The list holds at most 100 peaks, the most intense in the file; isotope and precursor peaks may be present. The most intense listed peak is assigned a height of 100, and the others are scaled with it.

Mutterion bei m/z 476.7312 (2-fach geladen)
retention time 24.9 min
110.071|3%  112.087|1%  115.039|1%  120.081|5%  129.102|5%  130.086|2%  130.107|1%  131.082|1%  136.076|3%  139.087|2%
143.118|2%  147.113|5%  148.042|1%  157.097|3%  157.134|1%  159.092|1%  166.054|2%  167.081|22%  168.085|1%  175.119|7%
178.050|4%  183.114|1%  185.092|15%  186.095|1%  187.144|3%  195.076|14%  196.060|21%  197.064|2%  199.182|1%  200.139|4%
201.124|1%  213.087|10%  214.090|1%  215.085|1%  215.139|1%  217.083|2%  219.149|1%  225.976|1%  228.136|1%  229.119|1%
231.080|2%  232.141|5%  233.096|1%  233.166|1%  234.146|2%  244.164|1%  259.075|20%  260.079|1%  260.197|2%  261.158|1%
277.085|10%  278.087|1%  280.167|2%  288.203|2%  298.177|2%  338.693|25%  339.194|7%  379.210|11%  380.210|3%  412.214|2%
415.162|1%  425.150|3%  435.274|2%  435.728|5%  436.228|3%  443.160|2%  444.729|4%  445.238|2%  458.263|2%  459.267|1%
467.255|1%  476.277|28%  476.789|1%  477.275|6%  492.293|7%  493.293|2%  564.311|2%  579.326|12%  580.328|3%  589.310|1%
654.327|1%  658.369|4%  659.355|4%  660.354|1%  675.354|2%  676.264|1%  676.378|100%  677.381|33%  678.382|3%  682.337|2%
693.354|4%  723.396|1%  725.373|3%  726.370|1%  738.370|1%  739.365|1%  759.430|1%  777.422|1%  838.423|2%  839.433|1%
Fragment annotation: 175.119: y1; 232.141: y2; 379.210: y3; 492.293: y4; 579.326: y5; 676.378: y6; 338.693: y6 2+; 412.214: y7 2+; 277.085: b2; 658.369: y6-H2O; 659.355: y6-NH3; 380.210: y7-CH4SO 2+; 213.087: b2-CH4SO; 259.075: b2-H2O; 443.160: b4-H2O; 157.097: internal PS-CO; 167.081: internal PS-H2O; 183.114: internal SL-H2O; 185.092: internal PS; 201.124: internal SL; 233.166: internal LF-CO; 261.158: internal LF; 280.167: internal PSL-H2O; 298.177: internal PSL; 112.087: imm R-NH3; 120.081: imm F; 168.085: internal PS-H2O isotope; 186.095: internal PS isotope; 214.090: b2-CH4SO isotope; 260.079: b2-H2O isotope; 278.087: b2 isotope; 339.194: y6 2+ isotope; 493.293: y4 isotope; 580.328: y5 isotope; 660.354: y6-NH3 isotope; 677.381: y6 isotope; 678.382: y6 2nd isotope
Peptide matches:
1) EM(ox)PSLFGR (secure)
Mods: oxidation on M2 | Intensity explained: 64% | Bonds covered: 7 of 7 | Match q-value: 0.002 | Stretches of unproven order: none

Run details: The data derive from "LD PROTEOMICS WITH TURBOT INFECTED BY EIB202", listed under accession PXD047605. organism=Scophthalmus maximus. The sample: material: liver lipid droplets; time: 48 hours post-injection; treatment: PBS injection (control). Proteins were subjected to digestion with trypsin. MS2 spectra: HCD, acquired on Q Exactive HF.